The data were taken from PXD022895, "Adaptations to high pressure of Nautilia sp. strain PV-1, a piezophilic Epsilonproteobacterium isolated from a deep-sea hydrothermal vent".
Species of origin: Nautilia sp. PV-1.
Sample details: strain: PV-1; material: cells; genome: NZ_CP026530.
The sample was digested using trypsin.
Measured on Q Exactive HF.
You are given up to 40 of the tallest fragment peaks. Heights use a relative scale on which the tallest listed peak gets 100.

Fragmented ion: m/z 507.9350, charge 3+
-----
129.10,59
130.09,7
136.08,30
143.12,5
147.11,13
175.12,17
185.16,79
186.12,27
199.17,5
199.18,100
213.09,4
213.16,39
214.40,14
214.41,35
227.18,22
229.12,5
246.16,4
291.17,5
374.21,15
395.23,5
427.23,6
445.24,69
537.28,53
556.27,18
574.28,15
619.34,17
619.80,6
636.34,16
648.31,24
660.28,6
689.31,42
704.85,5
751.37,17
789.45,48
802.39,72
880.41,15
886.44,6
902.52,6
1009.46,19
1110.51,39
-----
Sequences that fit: {"LIGKTEEDVYQAR": "99%"}
Elemental formula: C66H108N18O23
Calculated mass: 1520.7835 Da
Precursor error: -0.2 ppm
Matched intensity: 39%
Backbone bonds with an ion: 12 of 12
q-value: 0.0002
From protein: Carbamoyl phosphate synthase large chain (carB, B9L7I5)
Residues: 494-506
Observed mass: 1520.783 Da
Order not shown by the fragments: none
Annotation: 175.12 y1, 246.16 y2, 374.21 y3, 537.28 y4, 636.34 y5, 751.37 y6, 880.41 y7, 1009.46 y8, 1110.51 y9, 619.80 y10^2, 648.31 y11^2, 704.85 y12^2, 227.18 b2, 886.44 b8, 199.18 a2, 136.08 immonium Y
Probable second peptide in the scan: VLIDEPGSGK, charge 2, m/z 507.78; its peaks: 147.11 y1, 213.16 b2, 291.17 y3, 445.24 y5, 574.28 y6, 689.31 y7, 802.39 y8